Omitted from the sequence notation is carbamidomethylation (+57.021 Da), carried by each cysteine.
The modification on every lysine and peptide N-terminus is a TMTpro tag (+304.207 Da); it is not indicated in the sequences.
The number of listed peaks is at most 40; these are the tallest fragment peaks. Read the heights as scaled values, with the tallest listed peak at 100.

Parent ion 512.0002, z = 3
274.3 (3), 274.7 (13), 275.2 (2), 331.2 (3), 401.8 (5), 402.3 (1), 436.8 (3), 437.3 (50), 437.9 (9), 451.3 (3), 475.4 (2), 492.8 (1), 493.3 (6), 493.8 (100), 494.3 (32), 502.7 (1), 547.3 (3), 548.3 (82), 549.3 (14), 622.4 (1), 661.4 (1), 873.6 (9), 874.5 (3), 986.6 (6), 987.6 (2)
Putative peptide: LAELAALPK
Reliability: probable
Lower-ranked matches: none in contention
Mods: only the fixed ones
Monoisotopic mass: 1532.9787 Da
Error: +0.0 ppm
Explained intensity: 82%
Backbone bonds with an ion: 4 of 8
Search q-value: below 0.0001
Measured neutral mass: 1532.979 Da
Annotation:
274.3 3 none
274.7 13 y2++
275.2 2 none
331.2 3 y3++
401.8 5 b5++
402.3 1 none
436.8 3 none
437.3 50 b6++
437.9 9 none
451.3 3 y1+
475.4 2 none
492.8 1 none
493.3 6 none
493.8 100 b7++
494.3 32 none
502.7 1 none
547.3 3 none
548.3 82 y2+
549.3 14 y2+ M+1
622.4 1 none
661.4 1 y3+
873.6 9 b6+
874.5 3 b6+ M+1
986.6 6 b7+
987.6 2 b7+ M+1

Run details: Taxonomy: Streptomyces formicae. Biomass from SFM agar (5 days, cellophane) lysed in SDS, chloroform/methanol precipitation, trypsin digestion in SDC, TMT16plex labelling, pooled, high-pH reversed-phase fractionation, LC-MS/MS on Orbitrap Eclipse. Sample details: material: whole-cell biomass; medium: SFM agar; time: 5 days growth. Protease for the digest: trypsin. The instrument in this experiment was Orbitrap Eclipse; ions were fragmented by CID. Fragment tolerance: 0.5 m/z.